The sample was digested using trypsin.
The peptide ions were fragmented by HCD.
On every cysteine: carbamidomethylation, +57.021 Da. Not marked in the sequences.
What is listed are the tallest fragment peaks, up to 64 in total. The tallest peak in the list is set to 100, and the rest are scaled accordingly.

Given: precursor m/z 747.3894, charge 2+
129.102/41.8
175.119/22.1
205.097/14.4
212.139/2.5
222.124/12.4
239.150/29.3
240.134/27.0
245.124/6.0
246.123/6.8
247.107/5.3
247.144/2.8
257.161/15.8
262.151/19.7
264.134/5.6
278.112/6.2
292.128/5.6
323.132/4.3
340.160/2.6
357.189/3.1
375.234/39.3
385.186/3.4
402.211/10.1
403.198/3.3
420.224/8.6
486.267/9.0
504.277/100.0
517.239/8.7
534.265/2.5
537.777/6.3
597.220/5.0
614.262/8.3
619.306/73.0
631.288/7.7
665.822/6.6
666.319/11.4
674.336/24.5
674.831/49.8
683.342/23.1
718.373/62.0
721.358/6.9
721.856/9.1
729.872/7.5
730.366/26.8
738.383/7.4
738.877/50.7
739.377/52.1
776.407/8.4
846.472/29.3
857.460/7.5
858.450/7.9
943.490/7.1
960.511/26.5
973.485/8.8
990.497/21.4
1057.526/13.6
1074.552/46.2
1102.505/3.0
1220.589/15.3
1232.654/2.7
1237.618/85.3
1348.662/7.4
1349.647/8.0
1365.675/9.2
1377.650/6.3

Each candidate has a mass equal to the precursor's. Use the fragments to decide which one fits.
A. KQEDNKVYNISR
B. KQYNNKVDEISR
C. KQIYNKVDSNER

Best fit: B
Matching b and y ions: 8 for A, 18 for B and 6 for C.

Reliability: 99%
Peak assignments: 175.12 y_1, 239.15 b_2-H2O, 240.13 b_2-NH3, 245.12 y_2-NH3, 257.16 b_2, 262.15 y_2, 264.13 internal-QY-CO, 278.11 internal-YN, 292.13 internal-QY, 357.19 internal-NNK, 375.23 y_3, 402.21 b_3-H2O, 403.20 b_3-NH3, 420.22 b_3, 486.27 y_4-H2O, 504.28 y_4, 517.24 b_4-NH3, 534.27 b_4, 537.78 y_9++, 619.31 y_5, 631.29 b_5-NH3, 674.34 y_11-H2O++, 674.83 y_11-NH3++, 683.34 y_11++, 718.37 y_6, 738.38 p-H2O++, 738.88 p-NH3++, 739.38 p-NH3++ iso1, 776.41 b_6, 846.47 y_7, 857.46 b_7-H2O, 858.45 b_7-NH3, 943.49 y_8-NH3, 960.51 y_8, 990.50 b_8, 1057.53 y_9-NH3, 1074.55 y_9, 1102.51 b_9-NH3, 1220.59 y_10-NH3, 1237.62 y_10, 1365.68 y_11